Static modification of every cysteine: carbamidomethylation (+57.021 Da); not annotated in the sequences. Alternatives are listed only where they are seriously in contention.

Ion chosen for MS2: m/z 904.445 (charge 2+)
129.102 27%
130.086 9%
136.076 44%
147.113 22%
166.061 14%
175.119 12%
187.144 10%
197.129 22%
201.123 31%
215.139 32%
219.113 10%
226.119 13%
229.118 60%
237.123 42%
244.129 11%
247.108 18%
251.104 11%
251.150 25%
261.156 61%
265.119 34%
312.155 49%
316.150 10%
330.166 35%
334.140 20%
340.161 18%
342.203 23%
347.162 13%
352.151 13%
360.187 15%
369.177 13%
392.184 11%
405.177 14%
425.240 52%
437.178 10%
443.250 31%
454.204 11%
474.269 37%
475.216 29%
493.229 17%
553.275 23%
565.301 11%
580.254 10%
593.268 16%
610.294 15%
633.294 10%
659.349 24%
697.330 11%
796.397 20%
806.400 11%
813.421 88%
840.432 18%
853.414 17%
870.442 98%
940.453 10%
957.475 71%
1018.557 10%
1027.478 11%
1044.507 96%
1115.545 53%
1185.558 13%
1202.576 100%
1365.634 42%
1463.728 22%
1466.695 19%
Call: LDITYSASSGPGGQNVNK - confident
Molecular formula: C76H122N22O29; Share of listed intensity explained: 82%; Organism: Spodoptera frugiperda; Precursor neutral mass: 1806.875 Da; Order not shown by the fragments: L1-D2, P11-G12, G13-Q14, N15-V16
Annotated peaks:
y1-H2O	129.102
y1-NH3	130.086
Imm-Y	136.076
y1	147.113
internal IT-CO	187.144
internal IT-H2O	197.129
a2	201.123
internal IT	215.139
b2	229.118
internal TY-CO	237.123
y2-NH3	244.129
internal TY-H2O	247.108
internal YS	251.104
y2	261.156
internal TY	265.119
internal DIT-H2O	312.155
internal DIT	330.166
internal TYS-H2O	334.140
internal PGGQ	340.161
b3	342.203
internal TYS	352.151
b4-H2O	425.240
b4	443.250
internal PGGQN	454.204
y4	474.269
internal DITY	493.229
internal PGGQNV	553.275
y6	659.349
y8-NH3	796.397
y8	813.421
y9-NH3	853.414
y9	870.442
y10-NH3	940.453
y10	957.475
y11-NH3	1027.478
y11	1044.507
y12	1115.545
y13-NH3	1185.558
y13	1202.576
y14	1365.634
y15	1466.695

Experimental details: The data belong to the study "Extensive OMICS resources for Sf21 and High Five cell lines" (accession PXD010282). The study covers Spodoptera frugiperda and Trichoplusia ni. Recorded for this sample: strain: Sf21; material: cells; extract: tryptic peptides, high pH reversed-phase prefractionated; method: MaxQuant Andromeda peak list, HCD FTMS. Proteolysis was carried out with trypsin. Processing: isotope clusters collapsed and converted to charge 1; other peaks left as measured.